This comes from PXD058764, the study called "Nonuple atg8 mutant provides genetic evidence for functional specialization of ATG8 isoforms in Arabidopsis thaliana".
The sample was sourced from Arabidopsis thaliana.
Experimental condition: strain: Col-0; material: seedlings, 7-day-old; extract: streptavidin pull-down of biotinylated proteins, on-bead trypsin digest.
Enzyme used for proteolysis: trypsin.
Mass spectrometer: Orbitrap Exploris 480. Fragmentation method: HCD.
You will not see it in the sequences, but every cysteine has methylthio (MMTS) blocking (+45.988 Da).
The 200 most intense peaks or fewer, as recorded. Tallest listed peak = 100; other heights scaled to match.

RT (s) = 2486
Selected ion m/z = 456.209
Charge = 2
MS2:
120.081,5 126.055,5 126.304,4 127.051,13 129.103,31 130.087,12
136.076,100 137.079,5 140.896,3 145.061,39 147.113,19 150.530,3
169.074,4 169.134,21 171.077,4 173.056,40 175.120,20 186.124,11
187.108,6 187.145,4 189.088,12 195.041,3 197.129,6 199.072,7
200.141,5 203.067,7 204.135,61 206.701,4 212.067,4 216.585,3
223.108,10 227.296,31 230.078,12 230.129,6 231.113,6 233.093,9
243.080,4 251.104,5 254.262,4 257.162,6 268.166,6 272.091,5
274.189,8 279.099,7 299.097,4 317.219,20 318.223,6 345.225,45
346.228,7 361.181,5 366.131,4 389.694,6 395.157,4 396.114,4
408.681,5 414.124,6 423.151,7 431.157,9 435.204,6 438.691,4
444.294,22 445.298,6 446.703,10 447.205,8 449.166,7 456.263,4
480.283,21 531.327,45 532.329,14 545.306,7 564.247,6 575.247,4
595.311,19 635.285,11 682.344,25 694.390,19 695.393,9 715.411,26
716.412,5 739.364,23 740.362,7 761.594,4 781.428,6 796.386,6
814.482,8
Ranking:
#1 DGGSDYLGK - 99%
Chemical formula: C38H58N10O16
Theoretical neutral mass: 910.4032 Da
Intensity explained: 50%
Bonds covered: 8 of 8
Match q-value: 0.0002
Observed mass: 910.403 Da
Stretches of unproven order: none
Ions assigned:
129.103  y1-H2O
130.087  y1-NH3
136.076  imm(Y)
137.079  imm(Y) iso1
145.061  a2
147.113  y1
173.056  b2
186.124  y2-H2O
187.108  y2-NH3
203.067  internal-SD
204.135  y2
212.067  b3-H2O
230.078  b3
251.104  internal-DY-CO
279.099  internal-DY
299.097  b4-H2O
317.219  y3
318.223  y3 iso1
361.181  y7-H2O²⁺
366.131  internal-SDY
389.694  y8-H2O²⁺
414.124  b5-H2O
423.151  internal-GSDY
480.283  y4
595.311  y5
682.344  y6
739.364  y7
740.362  y7 iso1
796.386  y8